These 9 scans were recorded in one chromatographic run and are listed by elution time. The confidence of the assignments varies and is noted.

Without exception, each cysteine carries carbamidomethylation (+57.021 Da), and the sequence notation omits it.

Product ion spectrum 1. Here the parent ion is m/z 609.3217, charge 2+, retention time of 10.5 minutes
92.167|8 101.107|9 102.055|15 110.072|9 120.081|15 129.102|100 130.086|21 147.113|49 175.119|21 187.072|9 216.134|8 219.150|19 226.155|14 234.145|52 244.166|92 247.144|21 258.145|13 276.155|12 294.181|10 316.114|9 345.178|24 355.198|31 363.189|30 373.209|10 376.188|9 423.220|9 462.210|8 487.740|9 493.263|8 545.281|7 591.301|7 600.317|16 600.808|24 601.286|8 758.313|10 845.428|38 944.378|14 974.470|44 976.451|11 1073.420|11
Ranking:
1) KANRPYDEPK | 90%
What each peak is:
y1-H2O+ 129.102
y2+ 244.166
y1+ 147.113
b8+ 974.470
b7+ 845.428
y3-H2O+ 355.198
prec-NH3++ 600.808
y1-NH3+ 130.086
prec-H2O++ 600.317
imm E 102.055
y2-H2O+ 226.155
y3+ 373.209
a1+ 101.107
b8++ 487.740
b7++ 423.220

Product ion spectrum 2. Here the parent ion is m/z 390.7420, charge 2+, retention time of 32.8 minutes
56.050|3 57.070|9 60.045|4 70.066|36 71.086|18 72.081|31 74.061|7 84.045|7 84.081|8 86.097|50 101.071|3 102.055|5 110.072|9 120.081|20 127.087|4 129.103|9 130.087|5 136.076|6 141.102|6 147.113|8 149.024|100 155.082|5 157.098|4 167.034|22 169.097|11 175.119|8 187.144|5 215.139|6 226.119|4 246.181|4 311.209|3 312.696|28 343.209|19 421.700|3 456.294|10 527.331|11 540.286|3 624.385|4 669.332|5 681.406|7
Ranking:
1) VGPALPAR | 99%
What each peak is:
imm L/I 86.097
imm P 70.066
imm V 72.081
y6++ 312.696
y3+ 343.209
internal PA 169.097
y5+ 527.331
y4+ 456.294
a2+ 129.103
y1+ 175.119
y7+ 681.406
internal PA-CO 141.102
internal GP 155.082
y6+ 624.385
internal GP-CO 127.087
internal GPA 226.119
b2+ 157.098

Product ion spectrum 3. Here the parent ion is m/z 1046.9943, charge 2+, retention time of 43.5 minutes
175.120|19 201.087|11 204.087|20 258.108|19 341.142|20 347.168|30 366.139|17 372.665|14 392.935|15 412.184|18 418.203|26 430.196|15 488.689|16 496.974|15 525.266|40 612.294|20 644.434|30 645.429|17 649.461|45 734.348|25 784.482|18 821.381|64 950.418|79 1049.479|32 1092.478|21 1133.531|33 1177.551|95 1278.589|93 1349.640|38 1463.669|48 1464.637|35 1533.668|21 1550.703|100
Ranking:
1) AEGATLSNATGAVESTSQAGDR | 99%
What each peak is:
y16+ 1550.703
y12+ 1177.551
y13+ 1278.589
y9+ 950.418
y8+ 821.381
y15+ 1463.669
b6-H2O+ 525.266
y14+ 1349.640
y10+ 1049.479
y3+ 347.168
y4+ 418.203
y7+ 734.348
y16-NH3+ 1533.668
b7-H2O+ 612.294
b3+ 258.108
y1+ 175.120
b5-H2O+ 412.184
b5+ 430.196
b2+ 201.087

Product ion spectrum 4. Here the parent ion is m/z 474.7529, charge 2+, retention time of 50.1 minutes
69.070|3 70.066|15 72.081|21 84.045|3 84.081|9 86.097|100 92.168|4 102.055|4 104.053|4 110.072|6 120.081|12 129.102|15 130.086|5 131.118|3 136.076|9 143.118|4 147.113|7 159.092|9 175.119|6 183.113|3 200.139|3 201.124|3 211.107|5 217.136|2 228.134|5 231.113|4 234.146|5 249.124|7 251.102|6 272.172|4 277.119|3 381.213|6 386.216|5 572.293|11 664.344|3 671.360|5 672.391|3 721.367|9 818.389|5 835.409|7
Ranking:
1) INGPWFSK | 99%
What each peak is:
imm L/I 86.097
y1-H2O+ 129.102
imm P 70.066
imm F 120.081
imm K-NH3 84.081
y6+ 721.367
imm W 159.092
y1+ 147.113
y7+ 835.409
y3+ 381.213
y2+ 234.146
b2-NH3+ 211.107
y7-NH3+ 818.389
y1-NH3+ 130.086
b2+ 228.134
y5+ 664.344
a2+ 200.139

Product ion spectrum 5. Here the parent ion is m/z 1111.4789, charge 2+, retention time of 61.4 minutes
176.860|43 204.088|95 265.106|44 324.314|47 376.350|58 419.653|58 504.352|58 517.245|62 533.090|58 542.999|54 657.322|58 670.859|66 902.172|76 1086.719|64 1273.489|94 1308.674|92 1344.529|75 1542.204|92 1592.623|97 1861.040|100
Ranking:
1) GMSQLITM(+15.99)ACGSCSNENAFK | 60%
2) none of these | 40%
What each peak is:
y14+ 1592.623
y11+ 1273.489
y12+ 1344.529
b5+ 517.245

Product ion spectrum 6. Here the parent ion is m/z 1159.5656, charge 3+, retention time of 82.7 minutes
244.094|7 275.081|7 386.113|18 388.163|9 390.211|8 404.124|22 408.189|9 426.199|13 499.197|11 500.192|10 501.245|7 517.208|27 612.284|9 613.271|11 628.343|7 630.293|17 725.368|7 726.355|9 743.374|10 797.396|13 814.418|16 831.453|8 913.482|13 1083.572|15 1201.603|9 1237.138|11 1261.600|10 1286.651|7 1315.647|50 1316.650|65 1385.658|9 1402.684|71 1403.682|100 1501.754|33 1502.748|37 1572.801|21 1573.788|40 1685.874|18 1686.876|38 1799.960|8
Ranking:
1) EACNEAETVATQCPAPLIHSVDPLTGPIDGGTR | 60%
2) none of these | 40%
What each peak is:
y29++ 1501.754
y11+ 1083.572
y24++ 1237.138
y23++ 1201.603
y4+ 390.211
y25++ 1286.651

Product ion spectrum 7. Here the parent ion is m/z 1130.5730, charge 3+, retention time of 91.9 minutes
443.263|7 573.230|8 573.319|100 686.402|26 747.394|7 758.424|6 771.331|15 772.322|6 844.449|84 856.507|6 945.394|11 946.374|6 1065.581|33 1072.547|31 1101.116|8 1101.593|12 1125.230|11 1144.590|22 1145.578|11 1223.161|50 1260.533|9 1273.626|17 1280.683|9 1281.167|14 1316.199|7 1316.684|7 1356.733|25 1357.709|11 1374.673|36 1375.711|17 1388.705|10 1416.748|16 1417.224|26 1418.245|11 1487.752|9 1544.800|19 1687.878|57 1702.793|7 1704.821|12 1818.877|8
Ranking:
1) SSPTGGAGGSADPFAPVFVPPHPGISGGLGGALSGASR | 60%
2) none of these | 40%
What each peak is:
y19++ 844.449
y19+ 1687.878
y26++ 1223.161
y23++ 1065.581
y13-NH3+ 1072.547
y16+ 1356.733
y31++ 1416.748
b12+ 945.394
y27++ 1280.683
b15+ 1260.533
y24++ 1101.116
y28++ 1316.199
b19+ 1702.793
internal PVFV 443.263
y17++ 747.394

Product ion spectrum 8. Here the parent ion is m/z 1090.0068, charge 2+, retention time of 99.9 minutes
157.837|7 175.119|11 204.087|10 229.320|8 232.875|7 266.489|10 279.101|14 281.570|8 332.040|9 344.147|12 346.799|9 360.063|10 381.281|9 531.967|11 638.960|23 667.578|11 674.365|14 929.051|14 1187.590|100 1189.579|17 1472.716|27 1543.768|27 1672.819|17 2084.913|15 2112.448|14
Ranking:
1) EVDYEAGDIPTEWEAWIR | 90%
What each peak is:
y9+ 1187.590
y12+ 1472.716
y13+ 1543.768
y14+ 1672.819
y5+ 674.365
internal DY 279.101
b3+ 344.147
y1+ 175.119

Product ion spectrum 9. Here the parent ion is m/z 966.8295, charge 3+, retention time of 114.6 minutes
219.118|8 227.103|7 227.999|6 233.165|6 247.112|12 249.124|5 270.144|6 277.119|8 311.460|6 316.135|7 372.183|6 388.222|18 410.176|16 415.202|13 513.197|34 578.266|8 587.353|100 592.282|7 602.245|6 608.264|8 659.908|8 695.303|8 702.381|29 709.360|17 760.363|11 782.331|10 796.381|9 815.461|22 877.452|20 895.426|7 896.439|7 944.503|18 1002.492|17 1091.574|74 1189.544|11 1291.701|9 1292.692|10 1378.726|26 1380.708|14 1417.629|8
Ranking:
1) M(+15.99)VYSLVSVPEGNDISSIFELDPTTLR | 90%
What each peak is:
y5+ 587.353
y9+ 1091.574
internal PEGND 513.197
y6+ 702.381
y12+ 1378.726
y7+ 815.461
b8-H2O+ 877.452
y8+ 944.503
y18++ 1002.492
b6+ 709.360
b3+ 410.176
b2+ 247.112
b7+ 796.381
y11+ 1291.701
internal FE 277.119
a2+ 219.118
b5-H2O+ 592.282
internal PE 227.103
internal FE-CO 249.124

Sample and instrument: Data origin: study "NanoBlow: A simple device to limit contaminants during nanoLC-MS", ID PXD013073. Sample from Mus musculus. Conditions of this sample: material: brain tryptic digest; dose: 100 ng peptide injected. Proteins were cut into peptides with trypsin. Fragmentation was carried out by HCD, with Q Exactive as the instrument.